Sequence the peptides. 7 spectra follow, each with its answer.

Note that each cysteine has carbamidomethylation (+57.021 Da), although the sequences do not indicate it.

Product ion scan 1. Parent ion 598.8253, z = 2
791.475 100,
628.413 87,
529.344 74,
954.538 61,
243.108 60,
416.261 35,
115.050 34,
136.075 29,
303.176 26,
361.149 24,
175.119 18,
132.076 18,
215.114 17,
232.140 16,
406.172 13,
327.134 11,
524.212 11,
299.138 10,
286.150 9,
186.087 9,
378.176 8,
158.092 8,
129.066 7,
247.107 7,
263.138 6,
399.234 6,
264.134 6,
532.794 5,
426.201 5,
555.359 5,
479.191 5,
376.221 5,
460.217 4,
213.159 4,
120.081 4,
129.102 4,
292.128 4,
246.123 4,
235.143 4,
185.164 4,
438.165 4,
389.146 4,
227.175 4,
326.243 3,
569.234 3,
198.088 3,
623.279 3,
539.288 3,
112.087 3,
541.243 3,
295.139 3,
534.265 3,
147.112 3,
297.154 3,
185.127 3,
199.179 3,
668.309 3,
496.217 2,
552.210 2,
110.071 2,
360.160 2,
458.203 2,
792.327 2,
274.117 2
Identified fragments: 112.087: imm R-NH3, 115.050: b2, 129.066: int(AG), 136.075: imm Y, 158.092: y1-NH3, 175.119: y1, 185.127: int(LA), 185.164: int(VI-CO), 186.087: int(GQ), 199.179: int(IL-CO), 213.159: int(VI), 215.114: a3, 227.175: int(IL), 232.140: y2, 235.143: int(YV-CO), 243.108: b3, 263.138: int(YV), 264.134: int(QY-CO), 286.150: y3-NH3, 292.128: int(QY), 299.138: int(YY-CO), 303.176: y3, 326.243: int(VIL), 327.134: int(YY), 376.221: int(YVI), 378.176: a4, 389.146: b4-NH3, 399.234: y4-NH3, 406.172: b4, 416.261: y4, 426.201: int(YYV), 529.344: y5, 539.288: int(YYVI), 541.243: a5, 552.210: b5-NH3, 569.234: b5, 628.413: y6, 791.475: y7, 954.538: y8
Interpretation: GGQYYVILAGR [95%]
Monoisotopic mass: 1195.6350 Da
Backbone bonds with an ion: 9 of 10

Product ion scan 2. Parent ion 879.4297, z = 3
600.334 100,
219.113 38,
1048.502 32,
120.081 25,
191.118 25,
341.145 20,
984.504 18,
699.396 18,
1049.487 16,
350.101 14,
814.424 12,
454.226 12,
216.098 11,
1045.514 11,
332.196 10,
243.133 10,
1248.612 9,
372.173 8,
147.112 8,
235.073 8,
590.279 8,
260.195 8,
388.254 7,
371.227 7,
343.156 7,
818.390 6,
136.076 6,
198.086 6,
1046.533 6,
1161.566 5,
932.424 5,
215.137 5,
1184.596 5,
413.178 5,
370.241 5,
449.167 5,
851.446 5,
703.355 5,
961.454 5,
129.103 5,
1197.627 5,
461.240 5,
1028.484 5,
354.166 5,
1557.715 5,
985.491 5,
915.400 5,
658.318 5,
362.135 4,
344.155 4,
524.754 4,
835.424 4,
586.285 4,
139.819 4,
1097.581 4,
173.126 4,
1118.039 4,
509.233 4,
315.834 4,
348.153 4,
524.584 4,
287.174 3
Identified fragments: 120.081: imm F, 129.103: y1-H2O, 147.112: y1, 191.118: a2, 198.086: int(SQ-H2O), 215.137: int(LE-CO), 216.098: int(SQ), 219.113: b2, 235.073: int(SM(+15.99)), 243.133: int(LE), 260.195: y2, 332.196: b3, 341.145: int(PDQ), 344.155: int(SQQ), 350.101: int(SM(+15.99)D), 354.166: int(LEE-H2O), 362.135: int(M(+15.99)DV), 370.241: y3-H2O, 371.227: y3-NH3, 372.173: int(LEE), 388.254: y3, 449.167: int(SM(+15.99)DV), 454.226: int(PDQL), 461.240: b4, 524.754: y9++, 590.279: b5, 600.334: y5, 699.396: y6, 703.355: b6, 814.424: y7, 818.390: b7, 915.400: b8-NH3, 932.424: b8, 961.454: y8, 1028.484: b9-NH3, 1045.514: b9, 1048.502: y9, 1097.581: y10-CH4SO, 1161.566: y10, 1248.612: y11
Interpretation: AFLEELDNLSQQSISM(+15.99)DVPDQLK [99%]
Monoisotopic mass: 2635.2687 Da
Backbone bonds with an ion: 18 of 22

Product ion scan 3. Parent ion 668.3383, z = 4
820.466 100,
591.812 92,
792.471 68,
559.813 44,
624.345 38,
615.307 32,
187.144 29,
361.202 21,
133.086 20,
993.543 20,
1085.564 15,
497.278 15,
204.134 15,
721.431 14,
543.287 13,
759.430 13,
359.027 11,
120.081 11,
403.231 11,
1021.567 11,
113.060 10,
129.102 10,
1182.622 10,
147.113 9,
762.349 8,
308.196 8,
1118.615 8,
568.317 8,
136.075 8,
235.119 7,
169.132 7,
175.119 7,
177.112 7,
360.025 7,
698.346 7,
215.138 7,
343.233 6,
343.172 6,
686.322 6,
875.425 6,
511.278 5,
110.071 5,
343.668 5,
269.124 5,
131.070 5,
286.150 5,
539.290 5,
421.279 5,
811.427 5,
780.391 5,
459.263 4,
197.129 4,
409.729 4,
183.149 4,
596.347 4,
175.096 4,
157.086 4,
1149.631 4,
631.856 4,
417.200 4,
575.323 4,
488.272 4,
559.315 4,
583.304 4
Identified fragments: 110.071: imm H, 120.081: imm F, 175.119: y1, 269.124: b2-NH3, 286.150: b2, 343.668: b6++, 417.200: b7++, 459.263: y13+++, 488.272: y9-H2O++, 497.278: y9++, 539.290: b5, 559.315: y5, 575.323: y11++, 631.856: y12++, 686.322: b6, 759.430: y7, 993.543: y9, 1149.631: y11
Interpretation: ERPGVM(+15.99)FADM(+15.99)ELIGVPHSIVIGDR [90%]
Monoisotopic mass: 2669.3305 Da
Backbone bonds with an ion: 11 of 23

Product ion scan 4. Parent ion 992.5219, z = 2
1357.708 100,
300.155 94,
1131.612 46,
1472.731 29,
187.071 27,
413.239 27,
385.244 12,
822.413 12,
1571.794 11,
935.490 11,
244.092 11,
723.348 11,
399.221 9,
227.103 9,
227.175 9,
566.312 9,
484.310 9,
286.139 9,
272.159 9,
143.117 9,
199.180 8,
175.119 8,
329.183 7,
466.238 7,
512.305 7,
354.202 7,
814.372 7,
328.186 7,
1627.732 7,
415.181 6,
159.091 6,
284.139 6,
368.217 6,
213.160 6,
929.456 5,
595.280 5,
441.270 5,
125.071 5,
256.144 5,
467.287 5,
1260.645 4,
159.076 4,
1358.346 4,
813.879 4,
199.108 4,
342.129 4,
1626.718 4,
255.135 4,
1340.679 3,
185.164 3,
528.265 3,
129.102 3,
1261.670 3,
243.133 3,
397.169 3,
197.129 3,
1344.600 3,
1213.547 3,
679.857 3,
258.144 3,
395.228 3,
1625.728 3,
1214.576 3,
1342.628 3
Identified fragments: 159.076: a2, 175.119: y1, 185.164: int(LV-CO), 187.071: b2, 197.129: int(PV), 199.108: int(PE-CO), 199.180: int(LL-CO), 213.160: int(LV), 227.103: int(PE), 227.175: int(LL), 243.133: int(EL), 272.159: a3, 300.155: b3, 328.186: int(LVD), 342.129: int(DPE), 385.244: a4, 395.228: b4-H2O, 413.239: b4, 441.270: int(LLVD), 466.238: y3, 484.310: a5, 512.305: b5, 566.312: y9++, 595.280: y4, 723.348: y5, 822.413: y6, 935.490: y7, 1131.612: y9, 1260.645: y10, 1340.679: y11-NH3, 1357.708: y11, 1472.731: y12, 1571.794: y13
Interpretation: GELLVDPEPVLVQEYQR [99%]
Monoisotopic mass: 1983.0313 Da
Backbone bonds with an ion: 13 of 16

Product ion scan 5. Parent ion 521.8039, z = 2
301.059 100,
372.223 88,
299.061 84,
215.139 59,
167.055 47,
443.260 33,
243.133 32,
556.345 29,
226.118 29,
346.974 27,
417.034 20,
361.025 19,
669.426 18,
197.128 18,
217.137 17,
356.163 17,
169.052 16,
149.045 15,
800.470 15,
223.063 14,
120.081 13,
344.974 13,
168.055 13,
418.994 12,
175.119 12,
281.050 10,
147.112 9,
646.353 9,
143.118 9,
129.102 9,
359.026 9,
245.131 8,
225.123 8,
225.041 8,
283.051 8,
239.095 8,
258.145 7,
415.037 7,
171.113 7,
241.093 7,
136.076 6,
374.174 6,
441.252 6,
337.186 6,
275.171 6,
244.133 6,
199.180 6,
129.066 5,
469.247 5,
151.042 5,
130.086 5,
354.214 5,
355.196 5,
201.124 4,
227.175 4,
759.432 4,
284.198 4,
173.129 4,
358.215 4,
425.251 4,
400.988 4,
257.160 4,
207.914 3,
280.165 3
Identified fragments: 129.102: y1-H2O, 130.086: y1-NH3, 147.112: y1, 215.139: a2, 225.123: b2-H2O, 243.133: b2, 257.160: y2-H2O, 258.145: y2-NH3, 275.171: y2, 354.214: y3-H2O, 355.196: y3-NH3, 356.163: b3-H2O, 358.215: int(LMI), 372.223: y3, 374.174: b3, 425.251: y4-H2O, 443.260: y4, 469.247: b4-H2O, 556.345: y5, 669.426: y6, 800.470: y7
Interpretation: ELMILAPQK [99%]
Monoisotopic mass: 1041.5893 Da
Backbone bonds with an ion: 7 of 8

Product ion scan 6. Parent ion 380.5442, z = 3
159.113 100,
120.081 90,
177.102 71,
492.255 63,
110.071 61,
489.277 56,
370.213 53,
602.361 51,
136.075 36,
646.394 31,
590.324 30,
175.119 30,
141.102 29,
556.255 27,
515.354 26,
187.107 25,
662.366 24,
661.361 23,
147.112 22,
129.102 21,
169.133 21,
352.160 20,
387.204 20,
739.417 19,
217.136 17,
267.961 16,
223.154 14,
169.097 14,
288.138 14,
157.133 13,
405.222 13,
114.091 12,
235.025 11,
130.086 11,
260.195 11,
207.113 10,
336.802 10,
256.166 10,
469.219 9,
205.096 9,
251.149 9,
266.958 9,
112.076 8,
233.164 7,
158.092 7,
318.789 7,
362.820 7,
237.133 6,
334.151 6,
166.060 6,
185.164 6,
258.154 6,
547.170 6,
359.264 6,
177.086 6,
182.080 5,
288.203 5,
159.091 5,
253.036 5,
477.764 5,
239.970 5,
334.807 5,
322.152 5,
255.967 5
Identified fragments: 110.071: imm H, 158.092: y1-NH3, 159.113: a2, 169.097: b2-H2O, 175.119: y1, 187.107: b2, 288.203: y2, 352.160: int(DVH), 370.213: y6++, 489.277: y4, 602.361: y5, 739.417: y6
Interpretation: SVDVHISNIR [99%]
Monoisotopic mass: 1138.6095 Da
Backbone bonds with an ion: 6 of 9

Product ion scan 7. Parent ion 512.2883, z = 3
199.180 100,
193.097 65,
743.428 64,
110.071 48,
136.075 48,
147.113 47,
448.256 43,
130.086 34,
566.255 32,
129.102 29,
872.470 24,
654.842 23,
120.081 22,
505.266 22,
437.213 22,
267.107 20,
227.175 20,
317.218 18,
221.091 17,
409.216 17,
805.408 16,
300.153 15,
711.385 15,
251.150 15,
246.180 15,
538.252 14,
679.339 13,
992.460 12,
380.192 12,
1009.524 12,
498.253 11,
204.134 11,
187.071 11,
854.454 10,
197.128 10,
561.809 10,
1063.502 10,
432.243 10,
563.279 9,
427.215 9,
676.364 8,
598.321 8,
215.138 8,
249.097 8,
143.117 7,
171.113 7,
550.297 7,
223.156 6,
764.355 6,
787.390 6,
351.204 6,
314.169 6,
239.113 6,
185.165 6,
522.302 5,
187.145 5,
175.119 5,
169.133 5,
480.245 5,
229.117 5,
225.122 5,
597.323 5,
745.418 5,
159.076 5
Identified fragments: 110.071: imm H, 129.102: y1-H2O, 130.086: y1-NH3, 143.117: int(LG-CO), 147.113: y1, 159.076: int(GE-CO), 171.113: int(LG), 187.071: int(GE), 187.145: int(TL-CO), 197.128: int(TL-H2O), 199.180: a2, 215.138: int(TL), 223.156: int(LH-CO), 227.175: b2, 229.117: int(LD), 239.113: int(HE-CO), 246.180: y2, 249.097: int(HE-H2O), 251.150: int(LH), 267.107: int(HE), 300.153: int(LGE), 317.218: y3, 380.192: int(ELH), 427.215: int(PTLD), 432.243: y4, 437.213: int(GELH), 498.253: int(PTLDA), 505.266: y9++, 561.809: y10++, 597.323: int(PTLDAV), 654.842: y12++, 711.385: y13++, 743.428: y7, 854.454: y8-H2O, 872.470: y8, 1009.524: y9
Interpretation: LLGELHEPTLDAVK [99%]
Monoisotopic mass: 1533.8403 Da
Backbone bonds with an ion: 10 of 13

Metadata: Protease for the digest: trypsin. Peptides were fragmented with HCD and the spectra were recorded on Q Exactive.